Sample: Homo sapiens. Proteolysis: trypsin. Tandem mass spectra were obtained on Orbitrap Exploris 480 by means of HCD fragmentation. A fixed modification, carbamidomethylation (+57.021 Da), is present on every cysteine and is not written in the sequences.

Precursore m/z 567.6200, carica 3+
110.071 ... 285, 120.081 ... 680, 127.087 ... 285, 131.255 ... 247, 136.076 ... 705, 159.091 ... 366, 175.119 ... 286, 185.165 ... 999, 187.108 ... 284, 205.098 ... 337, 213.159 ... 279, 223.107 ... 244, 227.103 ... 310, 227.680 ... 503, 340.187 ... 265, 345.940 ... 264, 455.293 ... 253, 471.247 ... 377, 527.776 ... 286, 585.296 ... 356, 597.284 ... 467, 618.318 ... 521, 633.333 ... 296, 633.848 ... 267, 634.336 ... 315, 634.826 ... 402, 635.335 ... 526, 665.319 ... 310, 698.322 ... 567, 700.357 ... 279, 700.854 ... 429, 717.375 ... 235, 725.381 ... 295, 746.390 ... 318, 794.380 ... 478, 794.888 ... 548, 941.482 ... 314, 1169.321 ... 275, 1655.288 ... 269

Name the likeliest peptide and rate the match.
1. LGMMVDLSHVSDAVAR, probability 99%

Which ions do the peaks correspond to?
y15++ isotope: 794.888
y6: 618.318
y15++: 794.380
y13++ isotope: 700.854
y12++: 634.826
y9++: 471.247
y11++: 585.296
y9: 941.482
y1: 175.119
y10++: 527.776
immonium H: 110.071
y13++: 700.357
y7: 717.375

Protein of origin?
Dipeptidase 2 (DPEP2, Q9H4A9), residues 253 to 268.